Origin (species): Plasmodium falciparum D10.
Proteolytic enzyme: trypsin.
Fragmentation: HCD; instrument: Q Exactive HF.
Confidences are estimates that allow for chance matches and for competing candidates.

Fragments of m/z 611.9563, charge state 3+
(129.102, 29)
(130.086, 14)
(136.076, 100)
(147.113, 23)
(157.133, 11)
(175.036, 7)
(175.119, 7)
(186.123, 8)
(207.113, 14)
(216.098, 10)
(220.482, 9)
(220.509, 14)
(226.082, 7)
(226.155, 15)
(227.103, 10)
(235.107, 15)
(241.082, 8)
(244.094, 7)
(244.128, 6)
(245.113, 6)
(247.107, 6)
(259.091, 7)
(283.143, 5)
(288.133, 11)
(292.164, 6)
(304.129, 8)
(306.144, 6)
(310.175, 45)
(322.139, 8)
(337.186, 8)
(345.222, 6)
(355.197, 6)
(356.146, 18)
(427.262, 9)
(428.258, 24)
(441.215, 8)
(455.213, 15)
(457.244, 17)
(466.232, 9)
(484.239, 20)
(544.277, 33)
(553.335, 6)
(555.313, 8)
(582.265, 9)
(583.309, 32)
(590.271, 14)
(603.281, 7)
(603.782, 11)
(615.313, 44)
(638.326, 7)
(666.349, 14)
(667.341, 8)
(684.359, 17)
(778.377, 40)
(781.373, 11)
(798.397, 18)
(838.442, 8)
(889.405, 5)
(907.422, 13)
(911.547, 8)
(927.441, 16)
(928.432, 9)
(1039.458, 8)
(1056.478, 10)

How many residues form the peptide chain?
A total of 15 residues.

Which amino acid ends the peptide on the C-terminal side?
The residue is lysine (K).

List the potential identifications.
KPEEVTNEEYASFYK, 99%

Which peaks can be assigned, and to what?
m/z 129.102: y1-18
m/z 130.086: y1-17
m/z 136.076: imm(Y)
m/z 147.113: y1
m/z 207.113: internal YA-28
m/z 216.098: internal TN
m/z 226.082: internal NE-18
m/z 226.155: b2
m/z 227.103: internal PE
m/z 235.107: internal YA
m/z 241.082: internal EE-18
m/z 244.094: internal NE
m/z 259.091: internal EE
m/z 288.133: internal ASF-18
m/z 292.164: y2-18
m/z 304.129: internal YAS-18
m/z 306.144: internal ASF
m/z 310.175: y2
m/z 322.139: internal YAS
m/z 337.186: b3-18
m/z 355.197: b3
m/z 356.146: internal PEE
m/z 455.213: internal PEEV
m/z 457.244: y3
m/z 466.232: b4-18
m/z 484.239: b4
m/z 544.277: y4
m/z 555.313: a5
m/z 583.309: b5
m/z 615.313: y5
m/z 666.349: b6-18
m/z 684.359: b6
m/z 778.377: y6
m/z 781.373: b7-17
m/z 798.397: b7
m/z 889.405: y7-18
m/z 907.422: y7
m/z 927.441: b8
m/z 1039.458: b9-17
m/z 1056.478: b9

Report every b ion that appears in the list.
b2, b3, b4, b5, b6, b7, b8 and b9.